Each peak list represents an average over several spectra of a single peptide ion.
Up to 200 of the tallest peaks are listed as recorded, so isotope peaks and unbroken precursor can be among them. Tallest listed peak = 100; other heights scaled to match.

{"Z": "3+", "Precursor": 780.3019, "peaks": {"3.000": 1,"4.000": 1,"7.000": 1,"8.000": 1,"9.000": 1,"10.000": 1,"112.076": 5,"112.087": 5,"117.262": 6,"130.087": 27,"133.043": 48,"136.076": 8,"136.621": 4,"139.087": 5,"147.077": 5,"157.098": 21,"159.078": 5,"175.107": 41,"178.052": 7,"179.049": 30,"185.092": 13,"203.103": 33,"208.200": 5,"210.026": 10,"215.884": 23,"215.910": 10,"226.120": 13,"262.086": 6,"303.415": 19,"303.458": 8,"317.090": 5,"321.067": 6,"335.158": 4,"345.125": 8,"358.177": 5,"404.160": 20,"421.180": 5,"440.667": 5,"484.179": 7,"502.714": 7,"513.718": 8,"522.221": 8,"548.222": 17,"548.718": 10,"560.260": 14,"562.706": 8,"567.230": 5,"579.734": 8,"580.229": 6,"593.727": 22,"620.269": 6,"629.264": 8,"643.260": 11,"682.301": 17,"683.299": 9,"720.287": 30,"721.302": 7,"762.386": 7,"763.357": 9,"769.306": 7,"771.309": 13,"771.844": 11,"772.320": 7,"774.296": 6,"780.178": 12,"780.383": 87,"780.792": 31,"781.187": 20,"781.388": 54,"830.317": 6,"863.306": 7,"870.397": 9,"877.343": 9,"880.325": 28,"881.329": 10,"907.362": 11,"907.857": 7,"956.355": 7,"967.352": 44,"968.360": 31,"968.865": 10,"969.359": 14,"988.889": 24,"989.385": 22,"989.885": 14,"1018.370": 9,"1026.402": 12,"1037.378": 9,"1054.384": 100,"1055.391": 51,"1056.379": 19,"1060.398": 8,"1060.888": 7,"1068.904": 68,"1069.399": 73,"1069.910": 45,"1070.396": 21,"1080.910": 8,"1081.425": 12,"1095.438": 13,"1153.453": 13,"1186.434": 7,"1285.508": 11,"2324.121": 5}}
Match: TTC(cam)YRPSC(cam)C(cam)VSSC(cam)C(cam)RPQC(cam) (very strong, 99%)
Mods: carbamidomethylation on C3, carbamidomethylation on C8, carbamidomethylation on C9, carbamidomethylation on C13, carbamidomethylation on C14 and carbamidomethylation on C18
Formula: C88H143N31O32S6
Bond coverage: 13 of 17
Fragment matches: 179.049 y1 +C(cam), 404.160 y3 +PQ, 560.260 y4 +R, 720.287 y5 +C(cam), 880.325 y6 +C(cam), 440.667 y6++, 967.352 y7 +S, 484.179 y7++, 1054.384 y8 +S, 1153.453 y9 +V, 907.362 y14++, 988.889 y15++ +Y, 1068.904 y16++ +C(cam), 203.103 b2 +TT, 682.301 b5 +C(cam)YR, 1026.402 b8 +PSC(cam), 513.718 b8++, 1186.434 b9 +C(cam), 593.727 b9++, 1285.508 b10 +V, 643.260 b10++, 1080.910 b17++, 863.306 y6-NH3, 1037.378 y8-NH3, 1060.398 y16-NH3++, 185.092 b2-H2O, 345.125 b3-H2O, 721.302 b12-H2O++, 175.107 a2, 774.296 precursor-H2O+++, 226.120 int. PQ, 262.086 int. TC(cam), 321.067 int. C(cam)C(cam), 112.087 imm(R-NH3), 133.043 imm(C(cam)), 136.076 imm(Y), 683.299 b5 iso1, 881.329 y6 iso1, 907.857 y14++ iso1, 968.360 y7 iso1, 969.359 y7 iso2, 989.385 y15++ iso1, 989.885 y15++ iso2, 1055.391 y8 iso1, 1056.379 y8 iso2, 1060.888 y16-NH3++ iso1, 1069.399 y16++ iso1, 1069.910 y16++ iso2, 1070.396 y16++ iso3, 1081.425 b17++ iso1

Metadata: The material is from Escherichia coli. Ion dissociation was performed by HCD.